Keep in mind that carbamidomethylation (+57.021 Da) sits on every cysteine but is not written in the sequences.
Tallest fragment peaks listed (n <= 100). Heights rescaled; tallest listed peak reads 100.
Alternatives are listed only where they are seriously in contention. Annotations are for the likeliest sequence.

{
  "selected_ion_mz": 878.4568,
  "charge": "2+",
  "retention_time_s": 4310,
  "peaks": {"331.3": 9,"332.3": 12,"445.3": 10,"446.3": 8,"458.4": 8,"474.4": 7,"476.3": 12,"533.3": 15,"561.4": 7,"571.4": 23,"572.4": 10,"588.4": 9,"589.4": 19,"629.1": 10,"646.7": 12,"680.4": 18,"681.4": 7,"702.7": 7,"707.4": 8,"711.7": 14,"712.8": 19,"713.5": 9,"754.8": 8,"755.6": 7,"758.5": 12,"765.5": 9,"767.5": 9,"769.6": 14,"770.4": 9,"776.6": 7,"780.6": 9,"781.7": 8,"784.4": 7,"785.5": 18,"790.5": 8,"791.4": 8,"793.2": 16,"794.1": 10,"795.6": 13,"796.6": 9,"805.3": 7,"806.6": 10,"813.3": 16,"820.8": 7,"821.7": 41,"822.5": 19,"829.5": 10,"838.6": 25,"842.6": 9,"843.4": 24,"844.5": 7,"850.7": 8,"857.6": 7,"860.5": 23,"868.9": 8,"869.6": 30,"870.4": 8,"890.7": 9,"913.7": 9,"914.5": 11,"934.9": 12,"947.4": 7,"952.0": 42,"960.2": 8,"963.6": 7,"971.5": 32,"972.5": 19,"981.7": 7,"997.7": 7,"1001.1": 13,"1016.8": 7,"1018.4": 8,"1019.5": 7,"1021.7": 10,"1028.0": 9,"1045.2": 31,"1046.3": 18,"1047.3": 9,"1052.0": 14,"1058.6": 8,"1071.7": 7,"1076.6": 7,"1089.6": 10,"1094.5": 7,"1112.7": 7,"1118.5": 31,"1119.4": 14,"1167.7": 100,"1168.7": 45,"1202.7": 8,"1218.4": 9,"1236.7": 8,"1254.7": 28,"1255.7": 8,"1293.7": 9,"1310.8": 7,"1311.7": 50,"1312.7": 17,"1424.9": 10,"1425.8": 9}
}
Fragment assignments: 331.3 [y3 +GVR]; 446.3 [y4 +D]; 533.3 [y5 +S]; 680.4 [y6 +F]; 843.4 [y7 +Y]; 914.5 [y8 +A]; 971.5 [y9 +G]; 1167.7 [y11 +PV]; 1254.7 [y12 +S]; 1311.7 [y13 +G]; 1424.9 [y14 +L]; 769.6 [y15(2+) +I]; 332.3 [b3 +FAI]; 445.3 [b4 +L]; 589.4 [b6 +GS]; 785.5 [b8 +PV]; 842.6 [b9 +G]; 913.7 [b10 +A]; 1076.6 [b11 +Y]; 1310.8 [b13 +FS]; 1236.7 [y12-H2O]; 571.4 [b6-H2O]; 767.5 [b8-H2O]; 1058.6 [b11-H2O]; 474.4 [a5]; 561.4 [a6]; 869.6 [precursor-H2O(2+)]; 572.4 [b6-H2O M+1]; 681.4 [y6 M+1]; 844.5 [y7 M+1]; 972.5 [y9 M+1]; 1168.7 [y11 M+1]; 1255.7 [y12 M+1]; 1312.7 [y13 M+1]
Candidate peptides:
1. FAILGSPVGAYFSDGVR	99%
Modifications: none; Formula: C82H122N20O23; Share of listed intensity explained: 44%; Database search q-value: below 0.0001; Residues the ladder does not order: F1-A2, P7-V8, G15-R17

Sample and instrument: The specimen is from Cutibacterium granulosum DSM 20700. Peptides were produced with trypsin as the protease. For these measurements the instrument was Orbitrap Fusion Lumos and fragmentation was done by CID. Fragment m/z values are accurate only to about 0.5.